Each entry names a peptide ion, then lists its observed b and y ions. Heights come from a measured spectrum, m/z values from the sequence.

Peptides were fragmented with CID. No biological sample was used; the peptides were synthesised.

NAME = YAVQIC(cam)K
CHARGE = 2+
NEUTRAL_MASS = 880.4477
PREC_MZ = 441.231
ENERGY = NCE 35
# Product m/z	Relative	annotation
147.113	3	y1
235.108	48	b2
307.143	9	y2
324.181	11	y5^2+
334.176	11	b3
420.228	15	y3
462.235	4	b4
548.286	37	y4
575.319	4	b5
647.354	100	y5
718.392	15	y6
735.349	8	b6
//

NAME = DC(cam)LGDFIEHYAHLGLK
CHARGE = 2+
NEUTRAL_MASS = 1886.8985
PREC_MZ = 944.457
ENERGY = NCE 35
# Product m/z	Relative	annotation
276.065	2	b2
317.218	7	y3
389.149	3	b3
430.302	11	y4
446.170	4	b4
544.229	1	b9^2+
561.197	6	b5
567.361	14	y5
625.761	1	b10^2+
638.398	20	y6
661.280	1	b11^2+
664.362	25	y11^2+
708.266	9	b6
721.875	9	y12^2+
729.809	5	b12^2+
750.386	23	y13^2+
786.351	15	b13^2+
801.462	28	y7
806.928	32	y14^2+
814.862	54	b14^2+
821.350	9	b7
871.404	52	b15^2+
886.943	100	y15^2+
938.521	12	y8
1067.563	43	y9
1087.451	17	b9
1180.647	21	y10
1250.515	13	b10
1321.552	18	b11
1327.716	19	y11
1442.743	5	y12
1458.611	14	b12
1499.764	12	y13
1571.695	15	b13
1612.848	3	y14
1628.716	4	b14
1741.800	2	b15
//

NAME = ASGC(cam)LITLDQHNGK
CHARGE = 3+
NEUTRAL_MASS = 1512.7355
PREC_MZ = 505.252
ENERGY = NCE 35
# Product m/z	Relative	annotation
159.076	3	b2
406.206	1	y7^2+
456.730	6	y8^2+
513.272	4	y9^2+
569.814	10	y10^2+
649.830	8	y11^2+
678.340	100	y12^2+
698.322	2	y6
721.856	31	y13^2+
//

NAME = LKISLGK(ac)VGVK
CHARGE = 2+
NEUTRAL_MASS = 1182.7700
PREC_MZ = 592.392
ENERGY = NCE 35
# Product m/z	Relative	annotation
242.186	23	b2
246.181	1	y2
303.203	5	y3
355.270	18	b3
402.271	5	y4
441.295	1	b8^2+
442.302	8	b4
469.805	4	b9^2+
471.803	1	y9^2+
535.850	22	y10^2+
555.386	15	b5
572.377	4	y5
612.408	2	b6
629.398	41	y6
742.482	20	y7
782.513	4	b7
829.514	73	y8
881.582	7	b8
938.603	3	b9
942.598	100	y9
1037.672	10	b10
//